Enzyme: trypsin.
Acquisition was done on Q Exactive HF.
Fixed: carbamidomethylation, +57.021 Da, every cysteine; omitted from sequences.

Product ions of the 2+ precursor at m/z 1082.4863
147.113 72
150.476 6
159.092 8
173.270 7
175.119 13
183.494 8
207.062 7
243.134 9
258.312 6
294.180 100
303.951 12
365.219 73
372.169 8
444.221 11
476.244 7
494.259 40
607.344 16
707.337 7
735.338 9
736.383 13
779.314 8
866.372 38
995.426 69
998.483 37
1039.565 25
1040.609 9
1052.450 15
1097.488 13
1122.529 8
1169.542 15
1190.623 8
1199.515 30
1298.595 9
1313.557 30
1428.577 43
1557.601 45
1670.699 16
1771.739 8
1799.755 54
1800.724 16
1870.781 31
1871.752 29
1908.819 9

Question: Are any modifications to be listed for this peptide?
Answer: No, there is none to report.

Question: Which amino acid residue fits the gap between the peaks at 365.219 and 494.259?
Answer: The separation is 129.040, consistent with glutamate (E) at residue mass 129.043.

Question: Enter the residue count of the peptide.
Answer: Residues: 18.

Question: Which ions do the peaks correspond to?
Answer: y1 at 147.113, internal EL at 243.134, y2 at 294.180, y3 at 365.219, b4 at 444.221, y4-H2O at 476.244, y4 at 494.259, y5 at 607.344, b6 at 735.338, y6 at 736.383, b13^2 at 779.314, b7 at 866.372, b8 at 995.426, b9 at 1052.450, y10 at 1169.542, b10 at 1199.515, y11 at 1298.595, b11 at 1313.557, b12 at 1428.577, b13 at 1557.601, b14 at 1670.699, b15 at 1799.755, b16 at 1870.781

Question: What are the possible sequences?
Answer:
  TADRQYMEGFNDELEAFK (0.99)

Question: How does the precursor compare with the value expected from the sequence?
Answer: The calculated m/z is 1082.4862, so the error is +0.1 ppm.

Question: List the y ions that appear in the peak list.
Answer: y1, y2, y3, y4, y5, y6, y10 and y11.

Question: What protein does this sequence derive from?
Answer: Hsp90 co-chaperone Cdc37 (CDC37, Q16543), residues 243 to 260.

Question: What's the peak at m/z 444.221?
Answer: That's b4 at m/z 444.221, in other words the first 4 residues (TADR), charge 1+.